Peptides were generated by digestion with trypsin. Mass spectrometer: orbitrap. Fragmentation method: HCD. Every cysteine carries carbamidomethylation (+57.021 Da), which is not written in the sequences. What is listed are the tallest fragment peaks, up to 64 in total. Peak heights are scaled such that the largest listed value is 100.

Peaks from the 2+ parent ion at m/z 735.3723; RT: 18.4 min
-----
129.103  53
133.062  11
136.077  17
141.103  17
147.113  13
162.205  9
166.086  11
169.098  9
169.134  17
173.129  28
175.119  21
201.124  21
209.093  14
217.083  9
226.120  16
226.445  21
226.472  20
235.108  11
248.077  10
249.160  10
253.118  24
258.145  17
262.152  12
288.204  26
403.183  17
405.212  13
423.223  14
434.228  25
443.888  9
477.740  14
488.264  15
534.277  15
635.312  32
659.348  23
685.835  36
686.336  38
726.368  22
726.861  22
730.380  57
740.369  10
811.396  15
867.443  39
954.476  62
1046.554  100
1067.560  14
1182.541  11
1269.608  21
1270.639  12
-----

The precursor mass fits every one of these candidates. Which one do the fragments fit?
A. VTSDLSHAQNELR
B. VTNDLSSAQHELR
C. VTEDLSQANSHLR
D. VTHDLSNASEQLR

Pick A, VTSDLSHAQNELR. The matched b and y ions number 18 for A, 7 for B, 7 for C and 7 for D.

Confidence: almost certain
Explained peaks: 173.13 (a2); 175.12 (y1); 201.12 (b2); 288.20 (y2); 403.18 (b4); 434.23 (y7^2); 477.74 (y8^2); 534.28 (y9^2); 635.31 (y11^2); 659.35 (y5); 685.84 (y12^2); 686.34 (y12^2 iso1); 726.37 (precursor-18^2); 726.86 (precursor-17^2); 730.38 (y6); 740.37 (b7); 811.40 (b8); 867.44 (y7); 954.48 (y8); 1067.56 (y9); 1182.54 (b11); 1269.61 (y11)